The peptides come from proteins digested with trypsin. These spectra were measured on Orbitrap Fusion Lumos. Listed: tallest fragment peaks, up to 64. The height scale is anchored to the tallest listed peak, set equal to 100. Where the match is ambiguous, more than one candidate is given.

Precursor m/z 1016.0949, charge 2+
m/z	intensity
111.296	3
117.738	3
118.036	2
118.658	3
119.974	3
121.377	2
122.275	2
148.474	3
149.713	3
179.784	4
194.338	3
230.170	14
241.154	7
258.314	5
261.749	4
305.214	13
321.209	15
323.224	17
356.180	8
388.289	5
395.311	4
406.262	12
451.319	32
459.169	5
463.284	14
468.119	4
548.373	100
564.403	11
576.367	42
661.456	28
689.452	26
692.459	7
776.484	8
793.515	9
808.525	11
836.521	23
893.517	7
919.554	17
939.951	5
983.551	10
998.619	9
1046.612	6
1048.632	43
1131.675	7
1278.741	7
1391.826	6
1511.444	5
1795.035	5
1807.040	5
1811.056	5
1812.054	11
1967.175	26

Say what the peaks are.
451.319 → y(1)+
564.403 → y(2)+
692.459 → y(3)+
793.515 → y(4)+
1048.632 → y(7)+
406.262 → b(1)+
463.284 → b(2)+
576.367 → b(3)+
689.452 → b(4)+
836.521 → b(5)+
983.551 → b(6)+
776.484 → y(4)-NH3+
1131.675 → y(8)-CH4SO+
1278.741 → y(9)-CH4SO+
1391.826 → y(10)-CH4SO+
919.554 → b(6)-CH4SO+
548.373 → a(3)+
661.456 → a(4)+
808.525 → a(5)+
305.214 → intact tag

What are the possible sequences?
(tmtpro)-TGIIFM(ox)PGTTQLK(tmtpro)
Conf.: very strong

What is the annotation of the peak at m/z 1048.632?
Ion: y(7)+. m/z: 1048.632. Corresponds to the last 7 residues (PGTTQLK), charge 1+.